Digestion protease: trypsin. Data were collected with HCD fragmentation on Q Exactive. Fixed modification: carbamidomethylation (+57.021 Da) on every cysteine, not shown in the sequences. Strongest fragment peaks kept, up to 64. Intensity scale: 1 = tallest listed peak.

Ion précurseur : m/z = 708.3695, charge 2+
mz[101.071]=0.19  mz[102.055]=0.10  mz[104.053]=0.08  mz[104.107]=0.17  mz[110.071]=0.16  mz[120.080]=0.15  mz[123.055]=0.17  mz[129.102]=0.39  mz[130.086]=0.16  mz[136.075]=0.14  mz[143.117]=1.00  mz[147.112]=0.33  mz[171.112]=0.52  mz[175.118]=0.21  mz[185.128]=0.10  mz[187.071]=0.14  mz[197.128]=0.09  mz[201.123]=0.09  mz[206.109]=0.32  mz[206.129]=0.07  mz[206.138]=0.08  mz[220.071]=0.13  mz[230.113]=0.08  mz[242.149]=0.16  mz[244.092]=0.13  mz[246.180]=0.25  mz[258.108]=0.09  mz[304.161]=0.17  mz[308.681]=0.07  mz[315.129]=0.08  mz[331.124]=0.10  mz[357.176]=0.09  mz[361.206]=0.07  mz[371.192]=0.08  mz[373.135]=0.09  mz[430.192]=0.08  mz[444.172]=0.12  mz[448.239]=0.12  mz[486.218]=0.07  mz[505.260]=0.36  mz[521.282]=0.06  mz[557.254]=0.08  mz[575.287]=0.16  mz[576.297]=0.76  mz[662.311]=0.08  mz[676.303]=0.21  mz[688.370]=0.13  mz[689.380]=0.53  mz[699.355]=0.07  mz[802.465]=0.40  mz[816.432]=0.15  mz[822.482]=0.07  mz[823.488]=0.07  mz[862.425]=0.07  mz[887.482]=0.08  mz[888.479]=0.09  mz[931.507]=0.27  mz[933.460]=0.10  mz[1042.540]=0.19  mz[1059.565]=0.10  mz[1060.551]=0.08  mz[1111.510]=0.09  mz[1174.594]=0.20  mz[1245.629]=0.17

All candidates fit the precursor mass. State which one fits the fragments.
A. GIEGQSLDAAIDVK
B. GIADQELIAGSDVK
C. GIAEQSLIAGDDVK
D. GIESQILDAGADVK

GIADQELIAGSDVK, candidate B. The b and y ions that match come to 8 for A, 15 for B, 9 for C and 5 for D.

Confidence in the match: firm, 99%
Fragment assignments: 143.117 [a2]; 576.297 [y6]; 689.380 [y7]; 171.112 [b2]; 802.465 [y8]; 129.102 [y1-H2O]; 505.260 [y5]; 147.112 [y1]; 931.507 [y9]; 246.180 [y2]; 1174.594 [y11]; 1042.540 [y10-NH3]; 101.071 [imm(Q)]; 1245.629 [y12]; 242.149 [b3]; 130.086 [y1-NH3]; 187.071 [internal-AD]; 244.092 [internal-DQ]; 444.172 [internal-ADQE]; 448.239 [y4]; 102.055 [imm(E)]; 185.128 [internal-IA]; 1059.565 [y10]; 331.124 [internal-AGSD]; 373.135 [internal-DQE]; 258.108 [internal-QE]; 357.176 [b4]; 371.192 [internal-QEL]; 230.113 [internal-QE-CO]; 315.129 [internal-ADQ]; 486.218 [internal-DQEL]; 361.206 [y3]; 521.282 [y10-H2O(2+)]